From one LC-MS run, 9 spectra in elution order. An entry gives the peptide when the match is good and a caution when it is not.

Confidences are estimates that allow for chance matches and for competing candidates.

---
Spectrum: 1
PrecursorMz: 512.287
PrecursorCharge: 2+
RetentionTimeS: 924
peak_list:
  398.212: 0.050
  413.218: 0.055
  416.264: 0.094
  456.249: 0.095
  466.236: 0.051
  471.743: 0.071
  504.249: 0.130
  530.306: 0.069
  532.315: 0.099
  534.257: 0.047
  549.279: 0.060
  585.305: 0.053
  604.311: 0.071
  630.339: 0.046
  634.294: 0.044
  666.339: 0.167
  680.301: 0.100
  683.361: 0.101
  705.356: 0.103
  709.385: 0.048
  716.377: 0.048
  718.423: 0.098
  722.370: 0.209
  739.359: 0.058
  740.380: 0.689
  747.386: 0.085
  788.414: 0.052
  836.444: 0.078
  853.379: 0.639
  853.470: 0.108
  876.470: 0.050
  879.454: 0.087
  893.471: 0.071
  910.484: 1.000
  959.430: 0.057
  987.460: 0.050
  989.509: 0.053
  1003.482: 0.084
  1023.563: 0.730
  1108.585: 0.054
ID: LGLGH[Oxidation]NQIR
Reliability: good
Alternatives: none close
Modified residues: oxidation on H5; Molecular formula: C43H74N16O13; Theoretical neutral mass: 1022.5621 Da; Bond coverage: 6 of 8; From protein: Biglycan (BGN, P21810); Location: 258-266; Neutral mass: 1022.559 Da; Order not shown by the fragments: Q7-R9
Identified fragments: y3 (416.264), y4 (530.306), y5-NH3 (666.339), y5 (683.361), y6 (740.380), y7-NH3 (836.444), y7 (853.470), y8-NH3 (893.471), y8 (910.484)

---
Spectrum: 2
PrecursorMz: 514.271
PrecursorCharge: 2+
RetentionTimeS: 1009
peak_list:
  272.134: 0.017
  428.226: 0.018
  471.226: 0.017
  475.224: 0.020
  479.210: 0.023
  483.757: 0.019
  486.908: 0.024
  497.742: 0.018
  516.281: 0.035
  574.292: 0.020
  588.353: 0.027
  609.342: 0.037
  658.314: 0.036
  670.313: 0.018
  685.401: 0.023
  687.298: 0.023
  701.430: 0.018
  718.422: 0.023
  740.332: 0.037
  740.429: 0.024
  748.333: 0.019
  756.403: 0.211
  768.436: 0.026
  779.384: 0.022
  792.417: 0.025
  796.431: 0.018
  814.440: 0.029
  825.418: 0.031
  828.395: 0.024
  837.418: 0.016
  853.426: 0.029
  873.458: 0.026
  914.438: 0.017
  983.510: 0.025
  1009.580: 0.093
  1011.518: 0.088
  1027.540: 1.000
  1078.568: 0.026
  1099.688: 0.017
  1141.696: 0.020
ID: RN[Deamidated]FGYTLR
Reliability: tentative
Alternatives: none close
Neutral mass: 1026.527 Da
Identified fragments: b2 (272.134), y5 (609.342), b6 (740.332), y6 (756.403), b7 (853.426)

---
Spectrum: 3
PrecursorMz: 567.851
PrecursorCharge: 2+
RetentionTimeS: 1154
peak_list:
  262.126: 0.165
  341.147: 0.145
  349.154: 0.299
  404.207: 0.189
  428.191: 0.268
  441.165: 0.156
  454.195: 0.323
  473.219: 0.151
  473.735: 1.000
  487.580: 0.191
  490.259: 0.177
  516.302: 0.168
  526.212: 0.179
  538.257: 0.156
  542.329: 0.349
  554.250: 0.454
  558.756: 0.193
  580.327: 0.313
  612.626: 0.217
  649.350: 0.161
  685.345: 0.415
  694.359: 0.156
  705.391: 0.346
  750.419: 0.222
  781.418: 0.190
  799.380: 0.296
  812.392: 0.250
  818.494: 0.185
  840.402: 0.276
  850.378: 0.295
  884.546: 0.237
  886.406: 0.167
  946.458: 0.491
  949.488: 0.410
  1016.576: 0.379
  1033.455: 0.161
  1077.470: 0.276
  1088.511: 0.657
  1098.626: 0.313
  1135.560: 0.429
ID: LHALILVNNK
Reliability: tentative
Alternatives: none close
Neutral mass: 1133.687 Da
Identified fragments: y8 (884.546)

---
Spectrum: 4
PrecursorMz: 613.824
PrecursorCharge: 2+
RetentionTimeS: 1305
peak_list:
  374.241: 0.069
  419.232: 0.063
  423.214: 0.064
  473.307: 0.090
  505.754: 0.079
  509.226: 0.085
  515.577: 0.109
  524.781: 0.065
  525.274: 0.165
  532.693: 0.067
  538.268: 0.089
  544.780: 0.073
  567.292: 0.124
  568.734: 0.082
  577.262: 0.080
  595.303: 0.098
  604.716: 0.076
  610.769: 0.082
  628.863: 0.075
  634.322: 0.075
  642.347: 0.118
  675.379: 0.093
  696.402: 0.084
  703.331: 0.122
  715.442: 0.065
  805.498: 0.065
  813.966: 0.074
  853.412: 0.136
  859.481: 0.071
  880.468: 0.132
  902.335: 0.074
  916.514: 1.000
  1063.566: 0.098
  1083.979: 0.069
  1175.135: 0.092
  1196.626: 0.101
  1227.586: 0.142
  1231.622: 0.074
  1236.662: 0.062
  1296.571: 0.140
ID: YFGGSEIVVAGK
Reliability: firm
Alternatives: none close
Modified residues: none; Molecular formula: C57H87N13O17; Theoretical neutral mass: 1225.6343 Da; Bond coverage: 6 of 11; From protein: Inter-alpha-trypsin inhibitor heavy chain H2 (ITIH2, P19823); Location: 521-532; Neutral mass: 1225.633 Da; Order not shown by the fragments: G4-S5, E6-I7, V9-K12
Identified fragments: y4 (374.241), y5 (473.307), y7 (715.442), b8 (853.412), y9 (859.481), y10 (916.514), y11 (1063.566)

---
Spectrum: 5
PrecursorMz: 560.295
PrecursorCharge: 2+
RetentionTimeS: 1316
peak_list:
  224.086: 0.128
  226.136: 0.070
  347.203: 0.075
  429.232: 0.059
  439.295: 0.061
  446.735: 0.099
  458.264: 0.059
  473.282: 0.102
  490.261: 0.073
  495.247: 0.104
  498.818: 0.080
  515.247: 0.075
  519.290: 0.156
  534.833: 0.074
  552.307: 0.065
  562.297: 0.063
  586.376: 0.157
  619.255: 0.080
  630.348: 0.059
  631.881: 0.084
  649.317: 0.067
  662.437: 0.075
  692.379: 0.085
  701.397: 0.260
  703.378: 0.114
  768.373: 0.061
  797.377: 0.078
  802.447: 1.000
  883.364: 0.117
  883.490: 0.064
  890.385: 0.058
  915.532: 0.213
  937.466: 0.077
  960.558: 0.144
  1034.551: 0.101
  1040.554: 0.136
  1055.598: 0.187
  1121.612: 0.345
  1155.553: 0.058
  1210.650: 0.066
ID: M[Oxidation]GITDLQGLR
Reliability: firm
Alternatives: none close
Modified residues: oxidation on M1; Molecular formula: C46H82N14O16S; Theoretical neutral mass: 1118.5754 Da; Bond coverage: 5 of 9; Neutral mass: 1118.575 Da; Order not shown by the fragments: M1-G2, Q7-R10
Identified fragments: y8++ (458.264), y4 (473.282), y5 (586.376), y6 (701.397), y7 (802.447), y8 (915.532)

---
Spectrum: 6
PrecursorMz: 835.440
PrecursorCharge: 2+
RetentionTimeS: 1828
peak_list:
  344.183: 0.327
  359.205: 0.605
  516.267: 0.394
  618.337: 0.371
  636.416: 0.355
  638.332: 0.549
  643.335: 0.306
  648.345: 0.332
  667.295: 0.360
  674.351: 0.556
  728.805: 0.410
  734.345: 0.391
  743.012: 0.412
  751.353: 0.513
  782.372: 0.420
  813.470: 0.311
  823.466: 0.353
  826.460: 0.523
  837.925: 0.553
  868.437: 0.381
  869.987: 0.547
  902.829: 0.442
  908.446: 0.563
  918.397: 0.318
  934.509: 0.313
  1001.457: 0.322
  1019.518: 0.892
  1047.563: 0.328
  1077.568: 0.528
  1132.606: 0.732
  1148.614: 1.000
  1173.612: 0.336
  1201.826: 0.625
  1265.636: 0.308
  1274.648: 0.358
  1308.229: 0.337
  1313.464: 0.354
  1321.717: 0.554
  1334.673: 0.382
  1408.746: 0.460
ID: none found
Neutral mass: 1668.865 Da

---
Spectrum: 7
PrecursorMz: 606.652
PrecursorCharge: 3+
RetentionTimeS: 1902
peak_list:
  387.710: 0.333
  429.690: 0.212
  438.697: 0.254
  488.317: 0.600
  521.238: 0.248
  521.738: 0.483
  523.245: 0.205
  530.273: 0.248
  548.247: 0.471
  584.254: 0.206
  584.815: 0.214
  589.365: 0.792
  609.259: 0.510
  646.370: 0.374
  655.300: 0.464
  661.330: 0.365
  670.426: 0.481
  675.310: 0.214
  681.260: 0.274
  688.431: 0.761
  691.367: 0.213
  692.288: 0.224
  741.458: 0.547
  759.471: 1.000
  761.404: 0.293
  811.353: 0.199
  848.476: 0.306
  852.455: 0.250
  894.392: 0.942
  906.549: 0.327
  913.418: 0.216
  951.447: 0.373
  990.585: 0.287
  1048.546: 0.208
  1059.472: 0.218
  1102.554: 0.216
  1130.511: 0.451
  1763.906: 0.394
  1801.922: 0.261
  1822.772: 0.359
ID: QEPSQGT[Dehydrated]TTFAVTSILR
Reliability: speculative
Alternatives: QEPSQGTTT[Dehydrated]FAVTSILR - speculative; QEPSQGTT[Dehydrated]TFAVTSILR - speculative; QEPS[Dehydrated]QGTTTFAVTSILR - speculative
The fragments leave the site open.
Neutral mass: 1816.934 Da
Identified fragments for the leading candidate: y4 (488.317), y5 (589.365), b6-H2O (609.259), y6-H2O (670.426), y6 (688.431), y7-H2O (741.458), y7 (759.471), b8 (811.353), b9-H2O (894.392), y8 (906.549), b10 (1059.472), b11 (1130.511)

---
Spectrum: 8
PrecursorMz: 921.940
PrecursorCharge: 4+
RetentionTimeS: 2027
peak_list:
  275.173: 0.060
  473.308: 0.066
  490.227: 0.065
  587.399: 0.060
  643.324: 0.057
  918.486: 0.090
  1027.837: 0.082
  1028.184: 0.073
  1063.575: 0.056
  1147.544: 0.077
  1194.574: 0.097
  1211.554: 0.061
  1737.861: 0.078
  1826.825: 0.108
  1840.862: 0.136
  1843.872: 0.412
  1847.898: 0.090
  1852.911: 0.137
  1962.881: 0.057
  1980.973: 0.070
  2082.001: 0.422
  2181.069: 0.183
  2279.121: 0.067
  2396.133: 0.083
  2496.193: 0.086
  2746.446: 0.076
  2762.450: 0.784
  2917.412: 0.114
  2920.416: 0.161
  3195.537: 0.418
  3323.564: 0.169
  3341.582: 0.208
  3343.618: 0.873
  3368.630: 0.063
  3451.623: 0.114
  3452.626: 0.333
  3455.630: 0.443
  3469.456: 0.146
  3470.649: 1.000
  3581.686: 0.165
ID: N[Deamidated]VQFNYPHTSVTDVTQNNFHNYFGGSEIVVAGK
Reliability: tentative
Alternatives: NVQ[Deamidated]FNYPHTSVTDVTQNNFHNYFGGSEIVVAGK - speculative; NVQFN[Deamidated]YPHTSVTDVTQNNFHNYFGGSEIVVAGK - speculative
The fragments leave the site open.
Neutral mass: 3683.731 Da
Identified fragments for the leading candidate: y3 (275.173), y5 (473.308), b4 (490.227), y28+++ (1027.837), y11 (1063.575), y17 (1852.911), y18 (1980.973), y19 (2082.001), y20 (2181.069), y23 (2496.193), y29 (3195.537), y31-H2O (3452.626), y31 (3470.649)

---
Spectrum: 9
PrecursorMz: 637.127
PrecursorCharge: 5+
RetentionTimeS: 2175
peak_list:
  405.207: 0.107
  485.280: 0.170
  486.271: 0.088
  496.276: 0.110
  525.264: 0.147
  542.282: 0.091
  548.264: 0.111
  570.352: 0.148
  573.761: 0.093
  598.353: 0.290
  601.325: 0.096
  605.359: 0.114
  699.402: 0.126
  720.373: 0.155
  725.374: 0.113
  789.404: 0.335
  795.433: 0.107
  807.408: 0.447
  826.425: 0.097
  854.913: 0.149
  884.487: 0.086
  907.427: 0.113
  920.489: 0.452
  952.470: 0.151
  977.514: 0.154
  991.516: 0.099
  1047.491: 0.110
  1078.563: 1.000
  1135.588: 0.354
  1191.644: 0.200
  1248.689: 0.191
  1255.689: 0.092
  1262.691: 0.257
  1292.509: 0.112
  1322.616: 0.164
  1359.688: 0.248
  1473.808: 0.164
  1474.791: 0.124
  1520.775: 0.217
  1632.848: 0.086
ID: KVADALTNAVAH[Carbamidomethyl]VDDMPNALSALSDLHAHK
Reliability: speculative
Alternatives: KVADALTNAVAHVDDM[Carbamidomethyl]PNALSALSDLHAHK - speculative; KVADALTNAVAHVD[Carbamidomethyl]DMPNALSALSDLHAHK - speculative; KVADALTNAVAHVDD[Carbamidomethyl]MPNALSALSDLHAHK - speculative
The fragments leave the site open.
Neutral mass: 3180.599 Da
Identified fragments for the leading candidate: b5 (485.280), y9++ (496.276), b6 (598.353), y5 (605.359), b7 (699.402), y6 (720.373), b15++ (789.404), b8-H2O (795.433), y7 (807.408), b16++ (854.913), b9 (884.487), y8 (920.489), y9 (991.516), y10 (1078.563), y11 (1191.644), b12 (1248.689), y12 (1262.691), y13-NH3 (1359.688), y14 (1473.808)

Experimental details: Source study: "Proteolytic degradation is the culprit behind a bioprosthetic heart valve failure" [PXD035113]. Organism of origin: Homo sapiens. Protease used: trypsin. Mass spectrometer used: maXis.